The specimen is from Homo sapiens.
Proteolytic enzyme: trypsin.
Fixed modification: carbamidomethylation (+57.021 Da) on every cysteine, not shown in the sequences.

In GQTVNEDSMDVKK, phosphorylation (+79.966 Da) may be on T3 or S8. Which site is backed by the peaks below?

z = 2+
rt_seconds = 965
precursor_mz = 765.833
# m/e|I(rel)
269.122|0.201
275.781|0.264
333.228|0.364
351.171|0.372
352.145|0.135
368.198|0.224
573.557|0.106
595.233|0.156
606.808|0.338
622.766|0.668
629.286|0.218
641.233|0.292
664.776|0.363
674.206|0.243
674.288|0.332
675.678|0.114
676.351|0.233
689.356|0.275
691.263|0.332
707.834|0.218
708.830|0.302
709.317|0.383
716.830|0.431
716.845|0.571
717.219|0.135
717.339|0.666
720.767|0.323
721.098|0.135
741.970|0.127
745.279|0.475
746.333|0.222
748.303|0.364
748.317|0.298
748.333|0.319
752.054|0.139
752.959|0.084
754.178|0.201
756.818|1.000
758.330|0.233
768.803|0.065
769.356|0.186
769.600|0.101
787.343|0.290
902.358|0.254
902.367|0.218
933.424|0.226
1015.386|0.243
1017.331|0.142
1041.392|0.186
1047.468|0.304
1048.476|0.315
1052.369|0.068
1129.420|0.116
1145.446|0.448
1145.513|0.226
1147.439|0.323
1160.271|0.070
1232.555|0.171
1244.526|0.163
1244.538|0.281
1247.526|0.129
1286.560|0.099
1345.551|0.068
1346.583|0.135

Result: site S8, GQTVNEDS[+79.9663]MDVKK. Judged by y10^2 at 622.766, y6 at 787.343 and y9 at 1145.446, the fit is to S8 and not to T3.

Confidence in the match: 99%
Assignments: 269.122 (b3-H2O), 368.198 (b4-H2O), 622.766 (y10^2), 629.286 (b6), 664.776 (y11-NH3^2), 689.356 (y6-H3PO4), 716.845 (prec-H3PO4^2), 756.818 (prec-H2O^2), 787.343 (y6), 902.367 (y7), 933.424 (y8-H3PO4), 1047.468 (y9-H3PO4), 1048.476 (y9-H3PO4 iso1), 1145.446 (y9), 1244.526 (y10), 1286.560 (b12-H3PO4), 1345.551 (y11)